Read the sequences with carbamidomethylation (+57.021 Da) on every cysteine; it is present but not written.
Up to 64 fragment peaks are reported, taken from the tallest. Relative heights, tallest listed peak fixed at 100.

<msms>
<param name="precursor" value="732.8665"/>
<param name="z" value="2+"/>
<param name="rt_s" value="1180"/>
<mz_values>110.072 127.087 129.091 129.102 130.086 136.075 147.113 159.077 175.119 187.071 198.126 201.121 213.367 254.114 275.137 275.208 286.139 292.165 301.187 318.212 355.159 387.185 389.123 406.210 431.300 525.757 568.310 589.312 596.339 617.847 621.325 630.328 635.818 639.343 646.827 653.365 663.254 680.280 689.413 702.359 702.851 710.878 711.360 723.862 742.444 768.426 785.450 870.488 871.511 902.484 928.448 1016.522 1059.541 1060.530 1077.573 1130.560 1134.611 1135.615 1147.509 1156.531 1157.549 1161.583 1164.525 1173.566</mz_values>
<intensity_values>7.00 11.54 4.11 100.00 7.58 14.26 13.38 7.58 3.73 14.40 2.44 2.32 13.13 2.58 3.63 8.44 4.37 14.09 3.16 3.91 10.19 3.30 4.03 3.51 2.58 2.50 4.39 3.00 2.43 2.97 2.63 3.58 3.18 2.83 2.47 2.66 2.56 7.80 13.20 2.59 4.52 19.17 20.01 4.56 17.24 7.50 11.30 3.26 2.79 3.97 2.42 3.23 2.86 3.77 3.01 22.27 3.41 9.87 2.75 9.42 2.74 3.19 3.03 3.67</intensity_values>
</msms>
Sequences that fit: {"YKNNCPEQLK[+43.0058]K": 0.90}
Modifications: carbamylation on K10
Formula: C62H101N19O20S
Theoretical neutral mass: 1463.7191 Da
Precursor error: -0.4 ppm
Intensity explained: 48%
Cleavages seen: 6 of 10
Protein match: MD-2-related lipid-recognition domain-containing protein (DPMN_188865, A0A9D4DSZ5)
Protein positions: 140-150
Fragment ions: y1-H2O 129.102; y1-NH3 130.086; imm Y 136.075; y1 147.113; b2-NH3 275.137; b2 292.165; y2-NH3 301.187; y2 318.212; int. PEQ 355.159; int. NNC 389.123; b3 406.210; y3 431.300; int. PEQLK[+43.0058] 639.343; b5-NH3 663.254; b5 680.280; precursor-H2O++ 723.862; y6-NH3 768.426; y6 785.450; y7-NH3 928.448; y8 1059.541; b9 1147.509; y9-NH3 1156.531; y9 1173.566

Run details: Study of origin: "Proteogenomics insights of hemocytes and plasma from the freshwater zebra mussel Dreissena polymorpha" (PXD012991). This one is from Dreissena polymorpha. Digestion: trypsin. The instrument used was Q Exactive.